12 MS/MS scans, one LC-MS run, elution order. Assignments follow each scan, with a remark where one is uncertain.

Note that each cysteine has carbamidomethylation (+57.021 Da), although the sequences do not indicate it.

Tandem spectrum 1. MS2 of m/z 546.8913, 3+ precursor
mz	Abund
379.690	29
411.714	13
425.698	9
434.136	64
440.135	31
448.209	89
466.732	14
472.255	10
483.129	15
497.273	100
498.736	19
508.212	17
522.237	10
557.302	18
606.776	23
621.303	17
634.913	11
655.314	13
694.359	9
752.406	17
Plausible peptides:
  S[+79.9663]TSATDTHHVEM[+15.9949]AR: long shot
  STS[+79.9663]ATDTHHVEM[+15.9949]AR: long shot
  ST[+79.9663]SATDTHHVEM[+15.9949]AR: long shot
Assignments (top candidate):
- 448.21: y7²⁺
- 379.69: y6²⁺
- 606.78: y10²⁺
- 498.74: y8²⁺
- 557.30: y5-CH4SO
- 621.30: y5
- 522.24: y4
- 694.36: y6-CH4SO

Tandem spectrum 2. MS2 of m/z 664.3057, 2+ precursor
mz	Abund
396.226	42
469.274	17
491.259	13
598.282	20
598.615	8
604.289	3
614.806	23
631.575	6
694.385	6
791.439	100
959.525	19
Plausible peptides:
  NSS[+79.9663]PAPPQPAPGK: likely
  NS[+79.9663]SPAPPQPAPGK: long shot
Assignments (top candidate):
- 791.44: y8
- 396.23: y8²⁺
- 598.28: y12-H2O²⁺
- 959.53: y10
- 469.27: y5
- 491.26: int. PAPPQ
- 694.39: y7

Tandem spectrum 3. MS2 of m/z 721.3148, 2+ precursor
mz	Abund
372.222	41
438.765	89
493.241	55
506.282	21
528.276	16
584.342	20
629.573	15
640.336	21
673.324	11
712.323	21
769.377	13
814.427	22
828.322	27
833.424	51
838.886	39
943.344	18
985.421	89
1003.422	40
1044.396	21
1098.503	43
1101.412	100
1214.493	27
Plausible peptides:
  LNLGTDSDSS[+79.9663]PQK: likely
  LNLGTDSDS[+79.9663]SPQK: long shot
Assignments (top candidate):
- 1101.41: y10
- 372.22: y3
- 1003.42: y10-H3PO4
- 828.32: y7
- 1214.49: y11
- 1044.40: y9
- 712.32: prec-H2O²⁺
- 943.34: y8
- 528.28: y5-H3PO4

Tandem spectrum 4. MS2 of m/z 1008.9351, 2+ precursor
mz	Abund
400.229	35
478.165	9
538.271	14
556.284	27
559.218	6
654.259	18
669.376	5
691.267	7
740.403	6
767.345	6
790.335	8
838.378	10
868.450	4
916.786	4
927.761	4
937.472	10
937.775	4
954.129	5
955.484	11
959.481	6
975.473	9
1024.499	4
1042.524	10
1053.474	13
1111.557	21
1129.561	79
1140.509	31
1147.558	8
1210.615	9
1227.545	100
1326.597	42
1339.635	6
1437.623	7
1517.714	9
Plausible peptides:
  NVSTCEVSSSQAISS[+79.9663]PQR: very likely
  NVSTCEVSSSQAIS[+79.9663]SPQR: long shot
Assignments (top candidate):
- 1227.55: y11
- 1129.56: y11-H3PO4
- 1326.60: y12
- 400.23: y3
- 1140.51: y10
- 556.28: y5-H3PO4
- 654.26: y5
- 1053.47: y9
- 955.48: y9-H3PO4
- 1042.52: y10-H3PO4
- 838.38: y7
- 1517.71: y14-H3PO4
- 790.34: b7
- 691.27: b6
- 1437.62: y13-H2O
- 740.40: y7-H3PO4
- 767.35: y6
- 669.38: y6-H3PO4
- 868.45: y8-H3PO4

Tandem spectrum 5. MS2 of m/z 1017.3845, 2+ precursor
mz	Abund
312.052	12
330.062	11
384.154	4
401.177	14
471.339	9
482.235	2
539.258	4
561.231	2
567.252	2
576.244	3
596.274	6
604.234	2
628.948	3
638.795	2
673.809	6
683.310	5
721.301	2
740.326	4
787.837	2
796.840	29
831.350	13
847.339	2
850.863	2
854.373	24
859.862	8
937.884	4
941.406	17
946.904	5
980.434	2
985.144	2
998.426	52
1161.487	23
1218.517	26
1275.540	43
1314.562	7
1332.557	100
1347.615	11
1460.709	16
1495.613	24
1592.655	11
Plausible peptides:
  GGTTM[+15.9949]AS[+79.9663]GGRFRCPS[+79.9663]CR: long shot
  GGTT[+79.9663]M[+15.9949]ASGGRFRCPS[+79.9663]CR: long shot
  GGT[+79.9663]TM[+15.9949]ASGGRFRCPS[+79.9663]CR: long shot
Assignments (top candidate):
- 1332.56: y10
- 1275.54: b12
- 1218.52: y8
- 604.23: b7-H3PO4

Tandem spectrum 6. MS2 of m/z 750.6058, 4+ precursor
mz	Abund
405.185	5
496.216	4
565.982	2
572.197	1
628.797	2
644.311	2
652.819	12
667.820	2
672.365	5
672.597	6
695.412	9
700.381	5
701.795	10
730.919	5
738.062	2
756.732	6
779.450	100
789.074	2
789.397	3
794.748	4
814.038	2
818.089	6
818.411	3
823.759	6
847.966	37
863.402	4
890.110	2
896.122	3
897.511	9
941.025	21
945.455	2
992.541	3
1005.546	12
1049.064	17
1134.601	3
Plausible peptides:
  S[+79.9663]ESFSNGNSESVHPALQRPAEPQVPVR: toss-up
  SES[+79.9663]FSNGNSESVHPALQRPAEPQVPVR: long shot
  SESFS[+79.9663]NGNSESVHPALQRPAEPQVPVR: long shot
Assignments (top candidate):
- 779.45: y14²⁺
- 847.97: y15²⁺
- 941.03: y17²⁺
- 1049.06: y19²⁺
- 1005.55: y18²⁺
- 695.41: y6
- 897.51: y16²⁺
- 823.76: y23³⁺
- 756.73: y21³⁺
- 730.92: y13²⁺
- 794.75: y22³⁺
- 1134.60: y21²⁺
- 992.54: y9

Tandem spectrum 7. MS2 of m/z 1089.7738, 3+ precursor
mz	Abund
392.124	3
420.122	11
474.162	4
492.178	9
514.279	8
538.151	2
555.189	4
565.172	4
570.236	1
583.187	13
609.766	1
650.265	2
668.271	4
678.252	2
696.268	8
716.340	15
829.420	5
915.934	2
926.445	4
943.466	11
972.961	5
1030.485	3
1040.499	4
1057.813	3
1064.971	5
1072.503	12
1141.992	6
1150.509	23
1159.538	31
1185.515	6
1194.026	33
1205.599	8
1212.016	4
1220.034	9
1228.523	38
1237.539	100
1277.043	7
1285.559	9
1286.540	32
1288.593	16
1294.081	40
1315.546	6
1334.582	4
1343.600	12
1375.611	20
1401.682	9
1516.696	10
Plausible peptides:
  DSGCYISSGNS[+79.9663]DNGKEDLESENLSDMVHK: very likely
  DSGCYISS[+79.9663]GNSDNGKEDLESENLSDMVHK: long shot
Assignments (top candidate):
- 1237.54: y23-H3PO4²⁺
- 1294.08: y24-H3PO4²⁺
- 1194.03: y22-H3PO4²⁺
- 1286.54: y23²⁺
- 1159.54: y10
- 1150.51: y21-H3PO4²⁺
- 1375.61: y25-H3PO4²⁺
- 1288.59: y11
- 716.34: y6
- 583.19: b5
- 1072.50: y9
- 943.47: y8
- 420.12: b4
- 1516.70: y13
- 1401.68: y12
- 696.27: b6
- 514.28: y4
- 1064.97: y19-H3PO4²⁺
- 829.42: y7
- 972.96: y17²⁺
- 565.17: b5-H2O
- 1334.58: y24-NH3²⁺
- 926.45: y8-NH3
- 555.19: a5
- 668.27: a6
- 1030.49: y18²⁺
- 392.12: a4
- 678.25: b6-H2O
- 915.93: y16²⁺

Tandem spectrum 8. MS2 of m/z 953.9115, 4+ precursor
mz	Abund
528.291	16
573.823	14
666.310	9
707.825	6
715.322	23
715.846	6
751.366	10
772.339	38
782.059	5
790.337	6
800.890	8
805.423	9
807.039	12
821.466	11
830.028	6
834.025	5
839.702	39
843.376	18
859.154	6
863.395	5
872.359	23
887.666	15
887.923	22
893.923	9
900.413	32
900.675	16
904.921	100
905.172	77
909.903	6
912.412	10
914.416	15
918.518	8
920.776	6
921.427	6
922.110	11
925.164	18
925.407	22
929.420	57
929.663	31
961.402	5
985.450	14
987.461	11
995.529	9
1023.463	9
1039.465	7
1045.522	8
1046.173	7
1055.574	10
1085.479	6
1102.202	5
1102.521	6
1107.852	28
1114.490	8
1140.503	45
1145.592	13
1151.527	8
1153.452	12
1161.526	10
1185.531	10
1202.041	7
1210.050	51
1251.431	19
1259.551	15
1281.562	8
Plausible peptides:
  S[+79.9663]PEGEQEDRPGLHAY[+79.9663]EKEDSDEVHLEELSLSK: toss-up
  S[+79.9663]PEGEQEDRPGLHAYEKEDS[+79.9663]DEVHLEELSLSK: long shot
Assignments (top candidate):
- 929.42: prec-H3PO4⁴⁺
- 1140.50: y29³⁺
- 929.66: prec-H3PO4⁴⁺ M+1
- 528.29: y9²⁺
- 1055.57: y9
- 805.42: y7
- 800.89: y14²⁺
- 918.52: y8
- 707.83: b13-H3PO4²⁺

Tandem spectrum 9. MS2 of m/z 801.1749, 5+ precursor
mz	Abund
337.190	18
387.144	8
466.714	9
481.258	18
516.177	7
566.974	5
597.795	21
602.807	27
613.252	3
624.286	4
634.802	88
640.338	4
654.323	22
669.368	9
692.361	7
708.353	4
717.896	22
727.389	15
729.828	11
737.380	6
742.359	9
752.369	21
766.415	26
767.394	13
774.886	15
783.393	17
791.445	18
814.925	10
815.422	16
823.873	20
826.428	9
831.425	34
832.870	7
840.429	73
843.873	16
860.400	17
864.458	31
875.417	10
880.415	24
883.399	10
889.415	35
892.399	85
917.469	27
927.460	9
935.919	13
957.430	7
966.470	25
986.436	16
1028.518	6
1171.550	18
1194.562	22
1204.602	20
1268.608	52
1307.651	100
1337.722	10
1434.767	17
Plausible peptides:
  NS[+79.9663]PVTKT[+79.9663]PPRDLPTIPGVTSPSSDEPPM[+15.9949]EASQSHLR: toss-up
  NS[+79.9663]PVT[+79.9663]KTPPRDLPTIPGVTSPSSDEPPM[+15.9949]EASQSHLR: long shot
  NSPVT[+79.9663]KT[+79.9663]PPRDLPTIPGVTSPSSDEPPM[+15.9949]EASQSHLR: long shot
  NS[+79.9663]PVTKTPPRDLPT[+79.9663]IPGVTSPSSDEPPM[+15.9949]EASQSHLR: long shot
Assignments (top candidate):
- 634.80: y11²⁺
- 892.40: y16²⁺
- 840.43: b15-H3PO4²⁺
- 1268.61: y11
- 889.42: b15²⁺
- 602.81: y11-CH4SO²⁺
- 917.47: b17-H3PO4²⁺
- 966.47: b17²⁺
- 880.42: b15-H2O²⁺
- 823.87: b14-H2O²⁺
- 1204.60: y11-CH4SO
- 1171.55: y10
- 860.40: y16-CH4SO²⁺
- 843.87: y15²⁺
- 986.44: y18²⁺
- 727.39: y6
- 935.92: y17²⁺
- 883.40: y16-H2O²⁺
- 927.46: y8
- 832.87: b14²⁺
- 624.29: y17³⁺

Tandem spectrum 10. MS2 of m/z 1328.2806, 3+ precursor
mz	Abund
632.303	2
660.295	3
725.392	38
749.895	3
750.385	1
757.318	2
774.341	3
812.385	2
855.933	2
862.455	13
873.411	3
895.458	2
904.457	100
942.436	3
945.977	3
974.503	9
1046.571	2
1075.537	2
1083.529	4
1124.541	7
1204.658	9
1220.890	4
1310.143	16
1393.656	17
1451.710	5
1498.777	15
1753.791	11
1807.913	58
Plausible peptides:
  LLPNGDYLNVS[+79.9663]PSDAVTTGT[+79.9663]PPDFFSAALHPGGEPLR: toss-up
  LLPNGDYLNVS[+79.9663]PSDAVT[+79.9663]TGTPPDFFSAALHPGGEPLR: long shot
  LLPNGDYLNVS[+79.9663]PSDAVTT[+79.9663]GTPPDFFSAALHPGGEPLR: long shot
  LLPNGDY[+79.9663]LNVSPSDAVTTGT[+79.9663]PPDFFSAALHPGGEPLR: long shot
Assignments (top candidate):
- 904.46: y17²⁺
- 1807.91: y17
- 725.39: y7
- 1393.66: y27-H3PO4²⁺
- 1310.14: y26-H3PO4²⁺
- 1498.78: y14
- 862.46: y8
- 1204.66: y12
- 974.50: y19-H3PO4²⁺
- 1124.54: y21²⁺
- 945.98: y18-H3PO4²⁺
- 749.90: y14²⁺
- 660.30: int. PNGDYL
- 1075.54: y21-H3PO4²⁺
- 1046.57: y10
- 855.93: y16²⁺
- 895.46: y17-H2O²⁺

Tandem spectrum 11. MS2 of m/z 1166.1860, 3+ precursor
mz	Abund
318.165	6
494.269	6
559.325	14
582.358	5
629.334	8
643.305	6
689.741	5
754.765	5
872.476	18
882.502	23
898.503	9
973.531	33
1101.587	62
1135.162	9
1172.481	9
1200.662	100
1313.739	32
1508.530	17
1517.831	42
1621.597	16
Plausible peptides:
  APGPRDT[+79.9663]DDDEEEPDPYGFIVQTAEIAEIAR: very likely
Assignments:
- 1200.66: y11
- 1101.59: y10
- 1517.83: y14
- 973.53: y9
- 1313.74: y12
- 872.48: y8
- 559.33: y5
- 689.74: b12²⁺

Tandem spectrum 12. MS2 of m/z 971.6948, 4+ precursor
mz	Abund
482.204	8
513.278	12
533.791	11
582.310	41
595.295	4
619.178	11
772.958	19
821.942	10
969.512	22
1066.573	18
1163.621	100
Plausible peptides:
  SVNEDDNPPS[+79.9663]PIGGDMMDSLISQLQPPPQQQPFPK: long shot
  SVNEDDNPPSPIGGDMMDSLIS[+79.9663]QLQPPPQQQPFPK: long shot
  SVNEDDNPPSPIGGDMMDS[+79.9663]LISQLQPPPQQQPFPK: long shot
  S[+79.9663]VNEDDNPPSPIGGDMMDSLISQLQPPPQQQPFPK: long shot
Assignments (top candidate):
- 1163.62: y10
- 582.31: y10²⁺
- 969.51: y8
- 1066.57: y9
- 533.79: y9²⁺

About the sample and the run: This one is from Homo sapiens. This study builds and validates an enrichment method, Response Marker Enrichment Analysis, for inferring the effects of drugs on cancer cells from proteomics data. In this phosphoproteomics set, three acute myeloid leukaemia cell lines (P31/FUJ, MV4-11, HL-60) were treated with cytarabine for 2, 6 or 24 hours or left as controls, in triplicate, to build compound activity marker signatures. Sample conditions: strain: P31/FUJ; material: acute myeloid leukaemia cell line cells; health: acute myeloid leukaemia; treatment: cytarabine; dose: 2 µM; time: 24 h; extract: phosphopeptide enrichment (TiO2). Proteolytic enzyme: trypsin. Spectrometer: Q Exactive.